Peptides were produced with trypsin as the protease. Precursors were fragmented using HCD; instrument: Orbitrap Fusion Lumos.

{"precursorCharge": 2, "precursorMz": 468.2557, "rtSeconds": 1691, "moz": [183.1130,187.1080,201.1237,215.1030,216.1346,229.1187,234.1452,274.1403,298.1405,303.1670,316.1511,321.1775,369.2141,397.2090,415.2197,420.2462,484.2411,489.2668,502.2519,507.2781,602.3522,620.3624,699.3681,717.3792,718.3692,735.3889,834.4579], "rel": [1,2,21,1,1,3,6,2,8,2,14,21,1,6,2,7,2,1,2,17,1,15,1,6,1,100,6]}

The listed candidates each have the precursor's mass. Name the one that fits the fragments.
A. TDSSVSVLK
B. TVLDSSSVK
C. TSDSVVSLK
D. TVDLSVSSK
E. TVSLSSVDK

Candidate D, TVDLSVSSK.

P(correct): 99%
Fragment assignments:
y2 234.1452
y3 321.1775
y4 420.2462
y5 507.2781
y6 620.3624
y7 735.3889
y8 834.4579
b2 201.1237
b3 316.1511
y2-H2O 216.1346
y3-H2O 303.1670
y5-H2O 489.2668
y6-H2O 602.3522
y7-H2O 717.3792
y7-NH3 718.3692
b2-H2O 183.1130
b3-H2O 298.1405
int SV 187.1080
int VD 215.1030
int DL 229.1187
int SVS 274.1403
int VDLS 415.2197